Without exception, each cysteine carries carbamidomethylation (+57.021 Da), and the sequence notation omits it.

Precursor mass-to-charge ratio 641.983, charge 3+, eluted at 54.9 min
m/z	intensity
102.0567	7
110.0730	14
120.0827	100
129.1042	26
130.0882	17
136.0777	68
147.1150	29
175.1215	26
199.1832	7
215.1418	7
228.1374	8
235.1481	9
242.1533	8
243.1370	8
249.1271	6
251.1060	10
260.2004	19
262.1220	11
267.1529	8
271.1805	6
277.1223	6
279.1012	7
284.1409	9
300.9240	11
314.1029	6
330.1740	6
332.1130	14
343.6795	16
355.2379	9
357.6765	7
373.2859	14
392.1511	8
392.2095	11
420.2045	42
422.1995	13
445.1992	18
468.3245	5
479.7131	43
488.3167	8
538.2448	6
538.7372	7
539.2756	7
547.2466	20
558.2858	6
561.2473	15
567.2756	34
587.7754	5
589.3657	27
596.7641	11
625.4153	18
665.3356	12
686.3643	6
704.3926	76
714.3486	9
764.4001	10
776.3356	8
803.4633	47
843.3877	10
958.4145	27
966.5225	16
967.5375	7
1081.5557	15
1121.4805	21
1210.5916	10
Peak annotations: 147.12 [y1 +K], 260.20 [y2 +L], 373.29 [y3 +L], 488.32 [y4 +D], 589.37 [y5 +T], 704.39 [y6 +D], 803.46 [y7 +V], 966.52 [y8 +Y], 1081.56 [y9 +D], 1210.59 [y10 +E], 420.20 [b4], 567.28 [b5 +F], 284.14 [b5(2+)], 714.35 [b6 +F], 357.68 [b6(2+)], 843.39 [b7 +E], 422.20 [b7(2+)], 958.41 [b8 +D], 479.71 [b8(2+)], 1121.48 [b9 +Y], 561.25 [b9(2+)], 776.34 [b13(2+)], 129.10 [y1-H2O], 130.09 [y1-NH3], 392.21 [a4], 249.13 [int(FE-CO)], 251.11 [int(DY-CO)], 277.12 [int(FE)], 279.10 [int(DY)], 314.10 [int(DTD-H2O)], 332.11 [int(DTD)], 392.15 [int(FED)], 445.20 [int(DTDL)], 102.06 [imm. E], 110.07 [imm. H], 120.08 [imm. F], 136.08 [imm. Y]
ID: KN[-17.0265]GHFFEDYVDTDLLK, probability 0.70; or another sequence or form, probability 0.30
Measured neutral mass: 1922.927 Da

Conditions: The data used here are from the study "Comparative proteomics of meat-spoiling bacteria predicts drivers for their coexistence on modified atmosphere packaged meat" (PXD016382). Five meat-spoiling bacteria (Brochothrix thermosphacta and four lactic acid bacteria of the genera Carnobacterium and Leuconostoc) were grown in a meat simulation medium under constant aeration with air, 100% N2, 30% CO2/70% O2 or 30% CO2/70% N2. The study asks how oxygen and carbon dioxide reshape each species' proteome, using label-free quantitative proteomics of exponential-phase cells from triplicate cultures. The digesting enzyme was trypsin. The measurements used Q Exactive HF-X as the mass spectrometer and HCD for fragmentation.